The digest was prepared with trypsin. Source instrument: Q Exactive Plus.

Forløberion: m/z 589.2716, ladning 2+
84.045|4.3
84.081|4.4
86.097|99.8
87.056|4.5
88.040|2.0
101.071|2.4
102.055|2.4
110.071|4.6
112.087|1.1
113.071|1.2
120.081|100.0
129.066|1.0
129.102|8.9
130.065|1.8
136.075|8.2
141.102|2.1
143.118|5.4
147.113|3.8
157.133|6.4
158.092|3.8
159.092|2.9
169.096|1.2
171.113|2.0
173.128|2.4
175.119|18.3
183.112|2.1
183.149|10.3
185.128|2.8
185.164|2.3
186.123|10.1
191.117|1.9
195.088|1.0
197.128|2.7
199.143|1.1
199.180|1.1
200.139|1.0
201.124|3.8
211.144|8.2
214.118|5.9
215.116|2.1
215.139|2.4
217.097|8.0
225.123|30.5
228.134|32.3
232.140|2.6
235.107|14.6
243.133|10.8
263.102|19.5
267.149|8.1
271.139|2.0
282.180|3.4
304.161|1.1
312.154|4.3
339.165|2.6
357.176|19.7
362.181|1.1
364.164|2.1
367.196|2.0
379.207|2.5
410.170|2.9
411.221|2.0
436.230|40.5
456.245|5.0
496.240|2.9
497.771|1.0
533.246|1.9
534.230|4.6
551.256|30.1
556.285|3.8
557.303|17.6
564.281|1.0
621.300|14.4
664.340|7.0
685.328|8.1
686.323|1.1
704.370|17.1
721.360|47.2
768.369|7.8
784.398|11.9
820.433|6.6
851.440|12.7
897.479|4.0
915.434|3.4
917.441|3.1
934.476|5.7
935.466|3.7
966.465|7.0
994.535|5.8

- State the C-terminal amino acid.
  R, arginine.

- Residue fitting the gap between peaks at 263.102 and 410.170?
  That is a gap of 147.068, so it matches phenylalanine (F) (residue mass 147.068).

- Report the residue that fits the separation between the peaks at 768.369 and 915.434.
  The residue mass of phenylalanine (F) is 147.068, which matches the gap of 147.065.

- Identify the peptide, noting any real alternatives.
  FDFFGM(+15.99)LER
Conf.: 99%

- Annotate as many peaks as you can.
  * 84.05 = imm E-H2O
* 86.10 = imm L/I
* 88.04 = imm D
* 102.06 = imm E
* 112.09 = imm R-NH3
* 120.08 = imm F
* 158.09 = y1-NH3+
* 175.12 = y1+
* 235.11 = a2+
* 263.10 = b2+
* 304.16 = y2+
* 410.17 = b3+
* 557.30 = y5-CH4SO+
* 564.28 = y4+
* 621.30 = y5+
* 704.37 = y6-CH4SO+
* 768.37 = y6+
* 851.44 = y7-CH4SO+
* 915.43 = y7+
* 966.47 = y8-CH4SO+
Looks chimeric with: ALPLVEAFYR (2+), giving b2+ 185.13, b3+ 282.18, y4+ 556.29, y5+ 685.33, y6+ 784.40, y7+ 897.48, y8+ 994.54